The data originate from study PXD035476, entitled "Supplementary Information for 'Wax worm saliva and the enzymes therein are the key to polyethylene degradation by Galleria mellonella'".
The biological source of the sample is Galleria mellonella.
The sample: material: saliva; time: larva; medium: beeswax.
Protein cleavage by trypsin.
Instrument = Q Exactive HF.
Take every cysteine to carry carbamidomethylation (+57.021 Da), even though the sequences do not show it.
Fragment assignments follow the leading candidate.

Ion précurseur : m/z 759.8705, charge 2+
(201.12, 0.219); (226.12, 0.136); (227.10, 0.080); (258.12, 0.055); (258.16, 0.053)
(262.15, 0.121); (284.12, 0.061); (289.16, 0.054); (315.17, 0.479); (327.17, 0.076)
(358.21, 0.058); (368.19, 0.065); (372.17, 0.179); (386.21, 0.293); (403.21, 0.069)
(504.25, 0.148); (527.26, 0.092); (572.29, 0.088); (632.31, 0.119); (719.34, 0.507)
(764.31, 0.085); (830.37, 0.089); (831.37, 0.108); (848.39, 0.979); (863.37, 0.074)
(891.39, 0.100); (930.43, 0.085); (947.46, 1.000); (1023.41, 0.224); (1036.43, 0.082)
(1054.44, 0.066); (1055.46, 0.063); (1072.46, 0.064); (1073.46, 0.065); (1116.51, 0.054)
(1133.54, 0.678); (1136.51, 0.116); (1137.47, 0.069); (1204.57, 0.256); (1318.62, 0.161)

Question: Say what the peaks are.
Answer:
  947.46 y8
  848.39 y7
  1133.54 y9
  719.34 y6
  315.17 b3
  386.21 b4
  1204.57 y10
  201.12 b2
  372.17 internal-NAW
  1318.62 y11
  504.25 y4
  632.31 y5
  831.37 y7-NH3
  830.37 y7-H2O
  572.29 b5
  930.43 y8-NH3
  403.21 y3
  368.19 b4-H2O
  358.21 a4
  258.12 internal-AW
  289.16 y2

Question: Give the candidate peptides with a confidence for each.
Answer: SINAWVESQTNNR
Match confidence: 0.99

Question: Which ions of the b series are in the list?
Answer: b2, b3, b4 and b5.

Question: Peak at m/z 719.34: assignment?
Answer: The m/z 719.34 peak is y6, meaning the last 6 residues (SQTNNR), charge 1+.

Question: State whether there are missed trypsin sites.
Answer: Zero missed sites.

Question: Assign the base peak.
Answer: m/z 947.46, ion y8, the last 8 residues (VESQTNNR), charge 1+.